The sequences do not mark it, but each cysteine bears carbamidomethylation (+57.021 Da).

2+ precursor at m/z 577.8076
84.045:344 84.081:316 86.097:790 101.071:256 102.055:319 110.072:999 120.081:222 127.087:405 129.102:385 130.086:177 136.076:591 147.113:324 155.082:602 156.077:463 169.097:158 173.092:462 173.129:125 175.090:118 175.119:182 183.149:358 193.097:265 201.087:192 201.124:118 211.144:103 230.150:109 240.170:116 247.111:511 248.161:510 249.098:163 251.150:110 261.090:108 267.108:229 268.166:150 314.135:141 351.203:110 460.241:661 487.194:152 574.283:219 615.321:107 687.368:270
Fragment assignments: 147.113 [y1]; 248.161 [y2]; 460.241 [y4]; 574.283 [y5]; 687.368 [y6]; 201.087 [b2]; 129.102 [y1-18]; 130.086 [y1-17]; 230.150 [y2-18]; 173.092 [a2]; 268.166 [internal GPI]; 314.135 [internal PDT]; 84.045 [E-18 immonium]; 84.081 [K-17 immonium]; 86.097 [L/I immonium]; 102.055 [E immonium]
Matches: {"AEGPILNPDTK": "secure"}
Modifications: none
Elemental formula: C50H83N13O18
Calculated mass: 1153.5979 Da
Error: +2.4 ppm
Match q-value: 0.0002
Neutral mass: 1153.601 Da

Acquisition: Derived from Staphylococcus aureus. Experimental condition: strain: SA191REV (sequence type 239); material: cells; medium: LB. The sample was digested using trypsin. Analysis was carried out on Q Exactive HF.